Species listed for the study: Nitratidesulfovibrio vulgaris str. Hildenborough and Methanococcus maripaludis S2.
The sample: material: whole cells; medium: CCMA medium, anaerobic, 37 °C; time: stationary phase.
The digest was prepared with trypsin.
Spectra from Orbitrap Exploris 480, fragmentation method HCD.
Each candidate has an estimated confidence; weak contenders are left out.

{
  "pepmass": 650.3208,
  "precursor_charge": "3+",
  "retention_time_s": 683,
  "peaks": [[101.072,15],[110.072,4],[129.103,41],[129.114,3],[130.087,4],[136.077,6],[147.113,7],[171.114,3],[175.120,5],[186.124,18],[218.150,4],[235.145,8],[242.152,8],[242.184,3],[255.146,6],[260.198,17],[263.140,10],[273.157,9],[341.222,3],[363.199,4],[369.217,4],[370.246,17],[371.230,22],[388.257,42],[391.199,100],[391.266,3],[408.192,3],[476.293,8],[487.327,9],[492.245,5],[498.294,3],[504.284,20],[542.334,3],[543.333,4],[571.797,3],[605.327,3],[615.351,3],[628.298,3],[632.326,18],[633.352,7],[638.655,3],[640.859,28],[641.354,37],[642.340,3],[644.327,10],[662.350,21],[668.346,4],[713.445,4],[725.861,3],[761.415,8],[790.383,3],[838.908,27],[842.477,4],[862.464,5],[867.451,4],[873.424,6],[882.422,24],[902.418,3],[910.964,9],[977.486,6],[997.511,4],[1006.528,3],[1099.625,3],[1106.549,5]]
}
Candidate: GKSPEDTKEDTVGLETSR (near certain)
Chemical formula: C79H133N23O34 | Theoretical neutral mass: 1947.9385 Da | Backbone bonds with an ion: 14 of 17 | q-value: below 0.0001 | Protein match: Related to iron-sulfur flavoprotein of Methanosarcina thermophila (MMP0911, Q6LYS7) | Protein positions: 161-178
Annotation: 129.114 is immonium R, 175.120 is y1+, 186.124 is b2+, 255.146 is b3-H2O+, 273.157 is b3+, 363.199 is y3+, 371.230 is internal TVGL, 492.245 is y4+, 605.327 is y5+, 644.327 is parent-H2O+++, 662.350 is y6+, 668.346 is y12++, 725.861 is y13++, 761.415 is y7+, 790.383 is y14++, 838.908 is y15++, 862.464 is y8+, 873.424 is y16-H2O++, 882.422 is y16++, 977.486 is y9+, 1106.549 is y10+